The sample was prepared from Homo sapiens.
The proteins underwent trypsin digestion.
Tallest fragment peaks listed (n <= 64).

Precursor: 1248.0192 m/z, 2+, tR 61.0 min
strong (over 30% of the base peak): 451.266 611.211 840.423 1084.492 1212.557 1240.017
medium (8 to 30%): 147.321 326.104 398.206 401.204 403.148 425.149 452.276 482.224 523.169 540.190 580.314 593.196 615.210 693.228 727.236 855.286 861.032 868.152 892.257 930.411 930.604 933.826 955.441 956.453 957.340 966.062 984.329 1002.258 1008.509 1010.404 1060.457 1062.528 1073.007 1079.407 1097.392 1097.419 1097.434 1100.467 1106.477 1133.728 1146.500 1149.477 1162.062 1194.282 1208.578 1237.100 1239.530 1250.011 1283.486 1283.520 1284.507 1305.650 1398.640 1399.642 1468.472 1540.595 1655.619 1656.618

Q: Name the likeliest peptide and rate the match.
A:
* C[Carbamidomethyl]YTDADEELWQEDPYEYIR [almost certain]

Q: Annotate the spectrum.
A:
mz,ion
403.148,int. TDAD
425.149,b3
451.266,y3
580.314,y4
593.196,b5-H2O
611.211,b5
840.423,y6
855.286,b7
955.441,y7
984.329,b8
1079.407,b9-H2O
1084.492,y8
1097.419,b9
1212.557,y9
1239.530,prec-NH3²⁺
1283.486,b10
1398.640,y10
1399.642,y10 iso1
1540.595,b12
1655.619,b13
1656.618,b13 iso1

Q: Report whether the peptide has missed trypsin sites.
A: No missed sites.

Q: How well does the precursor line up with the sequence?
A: Referenced to the computed m/z of 1248.0208, the error is -1.3 ppm.

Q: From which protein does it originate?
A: Importin-7 (IPO7, O95373), residues 359 to 377.